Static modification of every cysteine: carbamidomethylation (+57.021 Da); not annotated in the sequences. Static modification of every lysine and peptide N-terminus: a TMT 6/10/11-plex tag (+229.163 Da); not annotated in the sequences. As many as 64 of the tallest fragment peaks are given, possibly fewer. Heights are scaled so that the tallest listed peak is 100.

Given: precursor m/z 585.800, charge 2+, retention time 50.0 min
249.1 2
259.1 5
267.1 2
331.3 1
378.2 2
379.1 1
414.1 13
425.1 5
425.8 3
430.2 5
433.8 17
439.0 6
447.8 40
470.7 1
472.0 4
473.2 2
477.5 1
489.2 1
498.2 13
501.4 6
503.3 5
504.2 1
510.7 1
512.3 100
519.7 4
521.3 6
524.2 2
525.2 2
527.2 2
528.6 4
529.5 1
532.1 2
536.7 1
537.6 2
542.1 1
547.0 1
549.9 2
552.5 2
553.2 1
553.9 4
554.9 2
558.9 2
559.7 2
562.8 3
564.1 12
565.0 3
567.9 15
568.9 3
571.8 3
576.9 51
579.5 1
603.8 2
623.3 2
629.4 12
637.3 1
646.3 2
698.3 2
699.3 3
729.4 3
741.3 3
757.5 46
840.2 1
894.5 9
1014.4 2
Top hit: TVAQQHEE
Estimated probability: 99%
Elemental formula: C46[13C]4H80N13[15N]O18
Explained intensity: 64%
Bond coverage: 6 of 7
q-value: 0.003
Taxon: Rattus norvegicus
Observed mass: 1169.585 Da
Termini: one end was not made by the enzyme
Order not shown by the fragments: T1-V2
Peak labels:
249.1 2 ?
259.1 5 y2-H2O
267.1 2 ?
331.3 1 ?
378.2 2 ?
379.1 1 ?
414.1 13 y3
425.1 5 ?
425.8 3 ?
430.2 5 b2
433.8 17 ?
439.0 6 ?
447.8 40 b6²⁺
470.7 1 ?
472.0 4 ?
473.2 2 ?
477.5 1 ?
489.2 1 ?
498.2 13 ?
501.4 6 b3
503.3 5 ?
504.2 1 ?
510.7 1 ?
512.3 100 b7²⁺
519.7 4 ?
521.3 6 ?
524.2 2 ?
525.2 2 y4-NH3
527.2 2 ?
528.6 4 ?
529.5 1 ?
532.1 2 ?
536.7 1 ?
537.6 2 ?
542.1 1 ?
547.0 1 ?
549.9 2 ?
552.5 2 ?
553.2 1 ?
553.9 4 ?
554.9 2 ?
558.9 2 ?
559.7 2 ?
562.8 3 ?
564.1 12 ?
565.0 3 ?
567.9 15 ?
568.9 3 ?
571.8 3 ?
576.9 51 precursor-H2O²⁺
579.5 1 ?
603.8 2 ?
623.3 2 ?
629.4 12 b4
637.3 1 ?
646.3 2 ?
698.3 2 ?
699.3 3 ?
729.4 3 ?
741.3 3 y6
757.5 46 b5
840.2 1 ?
894.5 9 b6
1014.4 2 ?

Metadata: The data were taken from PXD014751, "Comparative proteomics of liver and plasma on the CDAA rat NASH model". The material is from Rattus norvegicus. The enzyme used for digestion was trypsin. Instrument and fragmentation method: Orbitrap Fusion Lumos, CID. The fragment scans are low resolution (about ±0.5 m/z).